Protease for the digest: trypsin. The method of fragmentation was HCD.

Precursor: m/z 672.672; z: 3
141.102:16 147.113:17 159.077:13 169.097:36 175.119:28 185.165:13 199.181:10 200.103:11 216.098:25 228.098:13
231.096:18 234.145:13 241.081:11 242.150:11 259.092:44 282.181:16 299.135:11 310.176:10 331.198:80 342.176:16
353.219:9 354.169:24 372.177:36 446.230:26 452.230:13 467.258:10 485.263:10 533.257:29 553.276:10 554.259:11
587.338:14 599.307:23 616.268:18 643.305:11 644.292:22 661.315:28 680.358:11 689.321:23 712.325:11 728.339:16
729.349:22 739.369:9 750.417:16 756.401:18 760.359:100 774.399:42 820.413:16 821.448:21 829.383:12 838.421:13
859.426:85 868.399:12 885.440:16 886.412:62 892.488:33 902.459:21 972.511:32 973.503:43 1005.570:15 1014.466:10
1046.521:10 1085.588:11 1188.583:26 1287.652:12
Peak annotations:
- y1 +K, 147.113
- y2 +S, 234.145
- y3 +P, 331.198
- y5 +SD, 533.257
- y6 +Q, 661.315
- y7 +L, 774.399
- y8 +Q, 902.459
- y9 +A, 973.503
- y11 +SQ, 1188.583
- y12 +V, 1287.652
- b2 +AS, 159.077
- b7, 616.268
- b8 +I, 729.349
- y6-H2O, 643.305
- y6-NH3, 644.292
- y8-NH3, 885.440
- b3-H2O, 228.098
- b4-H2O, 299.135
- b8-NH3, 712.325
- int NNI, 342.176
Call: ASSAANNIVSQAQLQSDPSK (0.99)
PTMs: none
Chemical formula: C82H138N26O33
Calculated mass: 2014.9920 Da
Share of listed intensity explained: 33%
Cleavages seen: 12 of 19
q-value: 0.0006